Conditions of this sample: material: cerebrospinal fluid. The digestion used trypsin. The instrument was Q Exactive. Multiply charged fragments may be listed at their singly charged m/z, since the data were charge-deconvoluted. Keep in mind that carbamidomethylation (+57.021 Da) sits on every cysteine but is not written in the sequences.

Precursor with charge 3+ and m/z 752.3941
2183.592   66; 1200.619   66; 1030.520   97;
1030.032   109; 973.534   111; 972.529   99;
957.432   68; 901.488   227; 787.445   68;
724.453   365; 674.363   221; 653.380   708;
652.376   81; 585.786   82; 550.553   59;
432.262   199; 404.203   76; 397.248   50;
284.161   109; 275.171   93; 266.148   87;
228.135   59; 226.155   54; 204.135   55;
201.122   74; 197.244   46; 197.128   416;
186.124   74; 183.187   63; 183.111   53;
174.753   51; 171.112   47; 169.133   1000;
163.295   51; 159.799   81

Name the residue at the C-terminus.
Lysine [K].

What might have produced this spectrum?
PVSLTGKQEDDLANINQWVK 0.99

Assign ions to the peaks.
169.13  a2
183.11  internal SL-H2O
186.12  internal GK
197.13  b2
201.12  internal SL
228.14  internal NI
266.15  b3-H2O
284.16  b3
397.25  b4
432.26  y3
585.79  b11++
674.36  y5
787.45  y6
901.49  y7
972.53  y8
973.53  y8 isotope
1030.03  y18++